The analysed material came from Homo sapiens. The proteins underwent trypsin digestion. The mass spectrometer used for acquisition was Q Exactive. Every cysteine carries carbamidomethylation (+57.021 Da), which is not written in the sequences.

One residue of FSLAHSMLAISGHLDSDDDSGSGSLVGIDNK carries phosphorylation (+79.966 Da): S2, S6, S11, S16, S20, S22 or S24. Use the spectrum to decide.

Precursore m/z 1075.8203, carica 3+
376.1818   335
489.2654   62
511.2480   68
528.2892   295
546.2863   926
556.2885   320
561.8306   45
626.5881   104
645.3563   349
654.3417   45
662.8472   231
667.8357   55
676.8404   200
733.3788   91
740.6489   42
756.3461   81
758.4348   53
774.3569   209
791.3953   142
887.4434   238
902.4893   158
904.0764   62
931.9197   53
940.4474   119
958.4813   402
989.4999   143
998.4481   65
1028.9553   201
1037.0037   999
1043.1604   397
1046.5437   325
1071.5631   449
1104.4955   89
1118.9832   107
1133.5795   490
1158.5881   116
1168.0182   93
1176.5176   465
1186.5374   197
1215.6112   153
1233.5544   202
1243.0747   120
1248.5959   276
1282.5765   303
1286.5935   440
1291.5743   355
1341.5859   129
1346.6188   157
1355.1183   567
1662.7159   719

FSLAHSMLAISGHLDS(ph)DDDSGSGSLVGIDNK, modified at S16. Judged by b17 2+ at 931.9197, y12 at 1133.5795 and y13 at 1248.5959, the fit is to S16 and not to S20. Supporting ion data: b13 2+ at 676.8404, b11 at 1158.5881 and b12 at 1215.6112. Fit: S16, not S11. The site that agrees with y11 at 1046.5437, y12 at 1133.5795 and y13 at 1248.5959 is S16 and not S22.

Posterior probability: 98%
Assigned peaks:
| m/z | ion |
|---|---|
| 546.2863 | y5 |
| 1662.7159 | y17-H3PO4 |
| 1355.1183 | y27-H3PO4 2+ |
| 1133.5795 | y12 |
| 1071.5631 | b10 |
| 1286.5935 | y26-H3PO4 2+ |
| 958.4813 | b9 |
| 1043.1604 | precursor-H3PO4 3+ |
| 1291.5743 | b26-H3PO4 2+ |
| 645.3563 | y6 |
| 376.1818 | y3 |
| 1046.5437 | y11 |
| 556.2885 | b5 |
| 528.2892 | a5 |
| 1248.5959 | y13 |
| 887.4434 | b8 |
| 774.3569 | b7 |
| 1028.9553 | y21-H3PO4 2+ |
| 676.8404 | b13 2+ |
| 902.4893 | y9 |
| 1346.6188 | y14-NH3 |
| 1215.6112 | b12 |
| 1243.0747 | y25-H3PO4 2+ |
| 940.4474 | b18-H3PO4 2+ |
| 1158.5881 | b11 |
| 733.3788 | b14 2+ |
| 756.3461 | b7-H2O |
| 489.2654 | y4 |
| 667.8357 | b13-H2O 2+ |
| 758.4348 | y7 |
| 931.9197 | b17 2+ |